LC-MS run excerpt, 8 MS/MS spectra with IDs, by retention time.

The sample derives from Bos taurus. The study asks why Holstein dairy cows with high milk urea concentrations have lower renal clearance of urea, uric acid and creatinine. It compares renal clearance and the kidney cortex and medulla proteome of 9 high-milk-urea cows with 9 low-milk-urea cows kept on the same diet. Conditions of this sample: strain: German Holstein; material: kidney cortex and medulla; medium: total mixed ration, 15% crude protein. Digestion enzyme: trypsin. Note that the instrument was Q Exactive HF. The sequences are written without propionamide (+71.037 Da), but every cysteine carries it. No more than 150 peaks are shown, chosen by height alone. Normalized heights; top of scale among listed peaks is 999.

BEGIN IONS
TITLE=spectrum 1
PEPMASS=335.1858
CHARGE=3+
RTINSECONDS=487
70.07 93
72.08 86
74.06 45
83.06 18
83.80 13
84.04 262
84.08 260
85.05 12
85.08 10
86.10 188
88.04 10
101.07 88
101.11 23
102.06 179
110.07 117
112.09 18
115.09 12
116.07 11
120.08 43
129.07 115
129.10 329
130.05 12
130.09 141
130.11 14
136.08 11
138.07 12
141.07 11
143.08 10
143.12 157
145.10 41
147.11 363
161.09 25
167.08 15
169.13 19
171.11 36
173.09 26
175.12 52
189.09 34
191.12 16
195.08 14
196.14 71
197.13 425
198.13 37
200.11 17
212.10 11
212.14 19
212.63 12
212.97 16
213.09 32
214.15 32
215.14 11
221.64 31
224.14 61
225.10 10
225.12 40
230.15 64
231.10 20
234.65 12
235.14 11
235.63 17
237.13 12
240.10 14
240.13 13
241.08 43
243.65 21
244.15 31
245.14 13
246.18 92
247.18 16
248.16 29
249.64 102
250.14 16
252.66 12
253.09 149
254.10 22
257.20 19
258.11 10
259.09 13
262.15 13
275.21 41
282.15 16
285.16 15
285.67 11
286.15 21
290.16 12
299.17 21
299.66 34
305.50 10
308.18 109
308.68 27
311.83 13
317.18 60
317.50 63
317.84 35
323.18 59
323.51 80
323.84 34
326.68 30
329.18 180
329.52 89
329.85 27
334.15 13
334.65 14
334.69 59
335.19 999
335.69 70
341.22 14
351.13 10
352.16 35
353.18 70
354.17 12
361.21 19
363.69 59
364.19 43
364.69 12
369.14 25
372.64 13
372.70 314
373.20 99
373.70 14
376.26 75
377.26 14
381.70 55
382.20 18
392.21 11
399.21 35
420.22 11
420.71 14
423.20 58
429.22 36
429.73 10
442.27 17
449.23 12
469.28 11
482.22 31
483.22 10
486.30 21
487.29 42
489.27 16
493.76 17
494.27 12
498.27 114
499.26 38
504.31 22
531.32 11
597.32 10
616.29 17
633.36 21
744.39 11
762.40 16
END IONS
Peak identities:
| m/z | ion |
|---|---|
| 147.11 | y(1) |
| 129.10 | y(1)-H2O |
| 372.70 | y(6)-H2O 2+ |
| 84.04 | imm(E-H2O) |
| 84.08 | imm(K-NH3) |
| 86.10 | imm(L/I) |
| 329.18 | precursor-H2O 3+ |
| 102.06 | imm(E) |
| 130.09 | y(1)-NH3 |
| 308.18 | y(5)-H2O 2+ |
| 373.20 | y(6)-H2O 2+ iso1 |
| 329.52 | precursor-H2O 3+ iso1 |
| 101.07 | a(1) |
| 376.26 | y(3) |
| 353.18 | b(3)-H2O |
| 224.14 | b(2)-H2O |
| 317.18 | y(5) 2+ |
| 381.70 | y(6) 2+ |
| 74.06 | y(1) 2+ |
| 487.29 | y(4)-NH3 |
| 275.21 | y(2) |
| 225.12 | b(2)-NH3 |
| 429.22 | b(7) 2+ |
| 214.15 | a(2) |
| 244.15 | y(4)-NH3 2+ |
| 482.22 | b(4)-H2O |
| 329.85 | precursor-H2O 3+ iso2 |
| 308.68 | y(5)-H2O 2+ iso1 |
| 101.11 | imm(K) |
| 504.31 | y(4) |
| 633.36 | y(5) |
| 243.65 | y(4)-H2O 2+ |
| 486.30 | y(4)-H2O |
| 257.20 | y(2)-H2O |
| 382.20 | y(6) 2+ iso1 |
| 762.40 | y(6) |
| 377.26 | y(3) iso1 |
| 420.71 | b(7)-NH3 2+ |
| 373.70 | y(6)-H2O 2+ iso2 |
| 130.11 | y(1)-H2O iso1 |
| 354.17 | b(3)-NH3 |
| 85.05 | imm(E-H2O) iso1 |
| 252.66 | y(4) 2+ |
| 744.39 | y(6)-H2O |
| 420.22 | b(7)-H2O 2+ |
| 429.73 | b(7) 2+ iso1 |
| 85.08 | imm(K-NH3) iso1 |
Assignment: QIEEQTKK (confident)

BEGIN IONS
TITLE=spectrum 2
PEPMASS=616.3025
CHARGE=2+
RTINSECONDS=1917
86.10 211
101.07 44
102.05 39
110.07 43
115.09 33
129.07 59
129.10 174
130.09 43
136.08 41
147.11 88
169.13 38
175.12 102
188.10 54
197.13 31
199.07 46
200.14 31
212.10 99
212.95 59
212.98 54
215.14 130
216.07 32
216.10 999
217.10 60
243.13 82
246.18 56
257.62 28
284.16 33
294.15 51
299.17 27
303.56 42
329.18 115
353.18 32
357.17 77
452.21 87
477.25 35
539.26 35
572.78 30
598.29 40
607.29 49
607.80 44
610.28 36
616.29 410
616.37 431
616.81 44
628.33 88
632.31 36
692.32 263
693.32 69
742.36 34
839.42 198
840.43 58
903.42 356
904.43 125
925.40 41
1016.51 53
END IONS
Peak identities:
| m/z | ion |
|---|---|
| 216.10 | b(2) |
| 903.42 | y(8) |
| 692.32 | y(6) |
| 86.10 | imm(L/I) |
| 839.42 | y(8)-CH4SO |
| 129.10 | y(1)-H2O |
| 904.43 | y(8) iso1 |
| 329.18 | b(3) |
| 212.10 | int. PN |
| 147.11 | y(1) |
| 628.33 | y(6)-CH4SO |
| 452.21 | y(8) 2+ |
| 693.32 | y(6) iso1 |
| 217.10 | b(2) iso1 |
| 188.10 | a(2) |
| 1016.51 | y(9) |
| 294.15 | y(2) |
| 607.29 | precursor-H2O 2+ |
| 199.07 | b(2)-NH3 |
| 130.09 | y(1)-NH3 |
| 284.16 | int. PSV |
Assignment: TNLPNPSVDM[Oxidation]K (confident)

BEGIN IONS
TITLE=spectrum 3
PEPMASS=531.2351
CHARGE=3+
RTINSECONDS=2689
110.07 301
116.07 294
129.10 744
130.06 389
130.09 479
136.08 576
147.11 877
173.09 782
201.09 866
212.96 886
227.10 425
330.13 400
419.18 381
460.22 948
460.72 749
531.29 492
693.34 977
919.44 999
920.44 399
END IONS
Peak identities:
| m/z | ion |
|---|---|
| 919.44 | y(7) |
| 693.34 | y(5) |
| 460.22 | y(7) 2+ |
| 147.11 | y(1) |
| 201.09 | b(2) |
| 173.09 | a(2) |
| 460.72 | y(7) 2+ iso1 |
| 129.10 | y(1)-H2O |
| 130.09 | y(1)-NH3 |
| 227.10 | int. EP |
| 330.13 | b(3) |
| 920.44 | y(7) iso1 |
| 419.18 | int. CIM |
Assignment: AEEDVEPECIMQK (fairly confident)

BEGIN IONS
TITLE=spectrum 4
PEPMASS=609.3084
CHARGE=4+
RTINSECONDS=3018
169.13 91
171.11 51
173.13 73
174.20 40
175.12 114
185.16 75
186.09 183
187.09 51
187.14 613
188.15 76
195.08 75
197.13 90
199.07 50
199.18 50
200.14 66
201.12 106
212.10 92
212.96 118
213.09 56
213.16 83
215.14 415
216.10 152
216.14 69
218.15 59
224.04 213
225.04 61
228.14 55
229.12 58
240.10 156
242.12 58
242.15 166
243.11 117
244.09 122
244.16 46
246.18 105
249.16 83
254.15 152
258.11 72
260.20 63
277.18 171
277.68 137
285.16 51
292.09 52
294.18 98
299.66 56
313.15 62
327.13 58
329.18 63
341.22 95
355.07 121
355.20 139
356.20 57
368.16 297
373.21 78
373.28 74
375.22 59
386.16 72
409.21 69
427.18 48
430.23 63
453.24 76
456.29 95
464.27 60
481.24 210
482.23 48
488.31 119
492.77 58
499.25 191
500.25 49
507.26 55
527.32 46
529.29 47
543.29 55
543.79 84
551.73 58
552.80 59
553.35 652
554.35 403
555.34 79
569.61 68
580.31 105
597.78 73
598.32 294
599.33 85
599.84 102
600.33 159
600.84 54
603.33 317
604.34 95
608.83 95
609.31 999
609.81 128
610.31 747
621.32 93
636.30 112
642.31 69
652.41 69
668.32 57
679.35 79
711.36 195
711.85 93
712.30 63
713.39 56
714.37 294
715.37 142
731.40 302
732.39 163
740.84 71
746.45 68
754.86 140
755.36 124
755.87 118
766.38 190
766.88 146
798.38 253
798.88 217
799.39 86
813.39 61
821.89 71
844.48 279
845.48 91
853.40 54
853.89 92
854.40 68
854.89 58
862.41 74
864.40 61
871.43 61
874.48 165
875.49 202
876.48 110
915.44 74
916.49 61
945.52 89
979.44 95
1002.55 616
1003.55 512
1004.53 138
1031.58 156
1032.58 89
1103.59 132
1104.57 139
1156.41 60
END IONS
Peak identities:
| m/z | ion |
|---|---|
| 609.31 | precursor 4+ |
| 368.16 | b(3)-H2O |
| 598.32 | b(5) |
| 798.38 | y(15) 2+ |
| 798.88 | y(15) 2+ iso1 |
| 481.24 | b(4)-H2O |
| 711.36 | y(13) 2+ |
| 499.25 | b(4) |
| 766.38 | y(15)-CH4SO 2+ |
| 240.10 | b(2)-H2O |
| 766.88 | y(15)-CH4SO 2+ iso1 |
| 754.86 | y(14) 2+ |
| 755.36 | y(14) 2+ iso1 |
| 755.87 | y(14) 2+ iso2 |
| 636.30 | y(5) |
| 246.18 | y(2) |
| 580.31 | b(5)-H2O |
| 979.44 | y(8) |
| 853.89 | y(16)-NH3 2+ |
| 799.39 | y(15) 2+ iso2 |
| 599.33 | b(5) iso1 |
| 679.35 | y(13)-CH4SO 2+ |
| 862.41 | y(16) 2+ |
| 915.44 | y(8)-CH4SO |
| 597.78 | y(10) 2+ |
| 258.11 | b(2) |
| 386.16 | b(3) |
| 864.40 | y(7) |
| 507.26 | y(4) |
| 853.40 | y(16)-H2O 2+ |
| 500.25 | b(4) iso1 |
| 482.23 | b(4)-NH3 |
Assignment: EQQIVIQSSGGLSKDDIENM[Oxidation]VK (confident)

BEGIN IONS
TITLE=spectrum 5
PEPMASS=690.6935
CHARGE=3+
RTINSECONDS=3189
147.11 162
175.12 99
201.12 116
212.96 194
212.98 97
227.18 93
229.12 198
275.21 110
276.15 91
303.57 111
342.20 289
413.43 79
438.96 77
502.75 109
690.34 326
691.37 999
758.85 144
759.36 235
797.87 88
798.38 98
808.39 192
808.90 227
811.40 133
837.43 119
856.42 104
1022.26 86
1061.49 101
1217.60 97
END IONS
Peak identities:
| m/z | ion |
|---|---|
| 342.20 | b(3) |
| 759.36 | y(13) 2+ iso1 |
| 808.90 | y(14) 2+ iso1 |
| 229.12 | b(2) |
| 808.39 | y(14) 2+ |
| 147.11 | y(1) |
| 758.85 | y(13) 2+ |
| 201.12 | a(2) |
| 856.42 | y(15)-NH3 2+ |
| 1061.49 | y(8) |
| 1217.60 | y(10) |
| 227.18 | int. IL |
| 276.15 | y(2) |
Assignment: LDILVNNAGVNNEKNWEK (fairly confident)

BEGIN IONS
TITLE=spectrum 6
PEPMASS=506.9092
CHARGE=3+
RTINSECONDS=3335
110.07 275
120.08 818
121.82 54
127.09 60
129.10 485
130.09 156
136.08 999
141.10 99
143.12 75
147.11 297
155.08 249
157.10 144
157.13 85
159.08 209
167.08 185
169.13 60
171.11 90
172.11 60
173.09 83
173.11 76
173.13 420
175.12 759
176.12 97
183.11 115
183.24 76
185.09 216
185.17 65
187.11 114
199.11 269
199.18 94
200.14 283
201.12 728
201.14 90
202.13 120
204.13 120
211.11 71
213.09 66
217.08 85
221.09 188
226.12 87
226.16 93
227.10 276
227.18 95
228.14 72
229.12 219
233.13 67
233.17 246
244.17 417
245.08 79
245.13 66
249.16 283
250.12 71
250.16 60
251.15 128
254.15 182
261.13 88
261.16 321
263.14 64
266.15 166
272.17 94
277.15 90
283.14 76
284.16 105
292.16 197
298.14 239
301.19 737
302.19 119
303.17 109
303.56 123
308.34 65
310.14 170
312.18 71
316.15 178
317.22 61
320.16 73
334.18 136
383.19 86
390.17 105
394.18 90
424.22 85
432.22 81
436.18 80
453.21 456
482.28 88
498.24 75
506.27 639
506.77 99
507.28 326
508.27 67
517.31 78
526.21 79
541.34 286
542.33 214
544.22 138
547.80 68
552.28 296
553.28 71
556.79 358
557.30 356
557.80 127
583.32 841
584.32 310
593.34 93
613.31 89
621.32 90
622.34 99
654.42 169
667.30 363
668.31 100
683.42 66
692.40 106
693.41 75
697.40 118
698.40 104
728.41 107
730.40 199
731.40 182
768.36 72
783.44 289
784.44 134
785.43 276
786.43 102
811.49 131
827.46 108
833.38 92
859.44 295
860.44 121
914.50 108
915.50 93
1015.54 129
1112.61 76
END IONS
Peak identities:
| m/z | ion |
|---|---|
| 136.08 | imm(Y) |
| 120.08 | imm(F) |
| 175.12 | y(1) |
| 453.21 | y(3) |
| 667.30 | y(5) |
| 261.16 | b(2) |
| 552.28 | y(4) |
| 233.17 | a(2) |
| 298.14 | int. TDV-H2O |
| 316.15 | int. TDV |
| 544.22 | int. PETTD |
| 390.17 | int. YPE |
| 176.12 | y(1) iso1 |
| 424.22 | b(3) |
| 436.18 | y(3)-NH3 |
| 768.36 | y(6) |
| 553.28 | y(4) iso1 |
Assignment: IFYPETTDVYDR (confident)

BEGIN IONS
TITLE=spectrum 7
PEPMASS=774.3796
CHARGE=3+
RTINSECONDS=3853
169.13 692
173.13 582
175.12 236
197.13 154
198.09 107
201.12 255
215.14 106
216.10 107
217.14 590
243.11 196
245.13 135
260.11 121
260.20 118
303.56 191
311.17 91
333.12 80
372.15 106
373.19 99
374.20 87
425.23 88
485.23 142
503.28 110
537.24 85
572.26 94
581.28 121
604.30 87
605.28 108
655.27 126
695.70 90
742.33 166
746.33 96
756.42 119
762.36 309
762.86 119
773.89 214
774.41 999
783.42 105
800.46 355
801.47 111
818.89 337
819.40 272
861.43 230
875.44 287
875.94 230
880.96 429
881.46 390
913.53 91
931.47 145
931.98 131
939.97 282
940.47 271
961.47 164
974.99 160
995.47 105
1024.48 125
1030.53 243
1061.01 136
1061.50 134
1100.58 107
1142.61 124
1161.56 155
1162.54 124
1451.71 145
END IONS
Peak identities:
| m/z | ion |
|---|---|
| 173.13 | a(2) |
| 818.89 | y(15) 2+ |
| 762.36 | y(14) 2+ |
| 875.44 | y(16) 2+ |
| 939.97 | y(17) 2+ |
| 819.40 | y(15) 2+ iso1 |
| 940.47 | y(17) 2+ iso1 |
| 201.12 | b(2) |
| 861.43 | y(9) |
| 875.94 | y(16) 2+ iso1 |
| 1161.56 | y(11) |
| 931.47 | y(17)-NH3 2+ |
| 485.23 | int. LNQE |
| 1061.01 | y(19) 2+ |
| 1061.50 | y(19) 2+ iso1 |
| 1024.48 | y(10) |
| 581.28 | y(11) 2+ |
| 762.86 | y(14) 2+ iso1 |
| 503.28 | y(5) |
| 372.15 | int. NQE |
| 995.47 | y(18)-NH3 2+ |
| 572.26 | b(5) |
Assignment: SLNQEIISQFHYSAAEGDIAK (fairly confident)

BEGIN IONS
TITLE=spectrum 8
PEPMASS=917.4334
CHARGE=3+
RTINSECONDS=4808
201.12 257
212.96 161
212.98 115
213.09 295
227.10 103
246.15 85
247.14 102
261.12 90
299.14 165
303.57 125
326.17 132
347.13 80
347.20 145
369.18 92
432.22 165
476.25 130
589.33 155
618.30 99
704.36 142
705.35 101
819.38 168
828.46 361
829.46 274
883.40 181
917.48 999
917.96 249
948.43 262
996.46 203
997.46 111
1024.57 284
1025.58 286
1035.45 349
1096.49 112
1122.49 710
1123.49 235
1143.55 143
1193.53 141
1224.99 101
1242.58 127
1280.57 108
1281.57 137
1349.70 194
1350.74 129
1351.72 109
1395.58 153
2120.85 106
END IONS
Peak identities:
| m/z | ion |
|---|---|
| 1122.49 | y(10) |
| 1035.45 | y(9) |
| 948.43 | y(8) |
| 1123.49 | y(10) iso1 |
| 996.46 | b(9) |
| 883.40 | b(8) |
| 819.38 | y(7) |
| 299.14 | a(2) |
| 589.33 | y(5) |
| 1395.58 | y(13) |
| 347.20 | y(3) |
| 1143.55 | b(10) |
| 704.36 | y(6) |
| 1193.53 | y(11) |
| 1281.57 | y(12) iso1 |
| 476.25 | y(4) |
| 997.46 | b(9) iso1 |
| 1280.57 | y(12) |
| 247.14 | int. FV |
| 246.15 | y(2) |
Assignment: YYQGSQGVIFVLDSASSEDDLETAR (confident)